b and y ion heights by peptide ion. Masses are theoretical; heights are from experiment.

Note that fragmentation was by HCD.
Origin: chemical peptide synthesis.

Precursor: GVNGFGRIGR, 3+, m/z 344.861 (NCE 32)
157.097 14 b2
175.119 55 y1
232.140 21 y2
279.677 17 y5^2
345.224 83 y3
353.211 9 y6^2
381.722 34 y7^2
438.744 100 y8^2
532.251 5 b6
558.347 4 y5
762.437 2 y7

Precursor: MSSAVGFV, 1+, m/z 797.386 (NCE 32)
219.080 43 b2
265.155 43 y2
306.112 33 b3
322.176 13 y3
377.149 100 b4
421.245 18 y4
476.217 23 b5
492.282 5 y5
533.239 16 b6
680.307 5 b7

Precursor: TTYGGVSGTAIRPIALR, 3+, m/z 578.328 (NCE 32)
203.103 19 b2
534.338 8 y10^2
569.377 5 y5
577.854 33 y11^2
627.388 8 y12^2
655.899 30 y13^2
684.410 100 y14^2
765.941 88 y15^2
816.465 4 y16^2

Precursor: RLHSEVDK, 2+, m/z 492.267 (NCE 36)
147.113 83 y1
247.645 13 b4^2
262.140 59 y2
270.192 9 b2
312.167 44 b5^2
361.208 13 y3
361.701 5 b6^2
407.251 20 b3
419.214 18 b7^2
494.283 9 b4
577.283 11 y5
623.326 100 b5
722.394 29 b6
827.426 3 y7
837.421 71 b7

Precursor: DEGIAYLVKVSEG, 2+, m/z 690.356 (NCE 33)
205.082 2 y2
245.077 35 b2
292.114 6 y3
302.098 100 b3
391.182 2 y4
415.182 14 b4
486.219 7 b5
519.277 28 y5
618.346 16 y6
649.283 4 b6
731.430 11 y7
762.367 2 b7
861.435 1 b8
894.493 11 y8
965.530 15 y9
1088.599 2 b10
1135.636 2 y11

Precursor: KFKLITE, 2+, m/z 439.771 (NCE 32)
148.060 76 y1
249.108 100 y2
276.171 35 b2
315.721 2 b5^2
362.192 5 y3
366.244 2 b6^2
404.266 11 b3
475.276 2 y4
517.350 17 b4
603.371 21 y5
630.434 18 b5
731.481 6 b6
750.440 24 y6

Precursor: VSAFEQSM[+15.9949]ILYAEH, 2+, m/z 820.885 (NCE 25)
156.077 49 y1
187.108 15 b2
258.145 33 b3
285.119 22 y2
356.156 87 y3
405.213 18 b4
519.220 100 y4
534.256 22 b5
554.261 10 y9^2
618.782 9 y10^2
632.304 50 y5
662.314 16 b6
692.316 36 y11^2
727.835 22 y12^2
745.388 23 y6
749.346 5 b7
771.351 14 y13^2
892.423 22 y7
896.382 7 b8
979.455 63 y8
1009.466 12 b9
1107.514 43 y9
1122.550 15 b10
1236.557 48 y10
1285.613 8 b11
1356.650 2 b12
1383.625 16 y11
1454.662 6 y12
1485.693 3 b13
1541.694 2 y13

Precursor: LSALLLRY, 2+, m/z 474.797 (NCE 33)
182.081 32 y1
201.123 25 b2
272.160 17 b3
338.182 11 y2
385.245 11 b4
451.266 43 y3
564.350 78 y4
677.434 43 y5
748.472 100 y6
835.504 93 y7

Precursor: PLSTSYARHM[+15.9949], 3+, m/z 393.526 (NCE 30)
166.053 44 y1
211.144 69 b2
298.176 17 b3
303.112 28 y2
347.160 19 y5^2
390.677 53 y6^2
399.224 8 b4
441.200 44 y7^2
459.213 33 y3
484.716 66 y8^2
486.256 8 b5
507.262 30 b9^2
530.250 100 y4
541.258 25 y9^2
693.314 62 y5
780.346 99 y6
881.393 32 y7
968.425 19 y8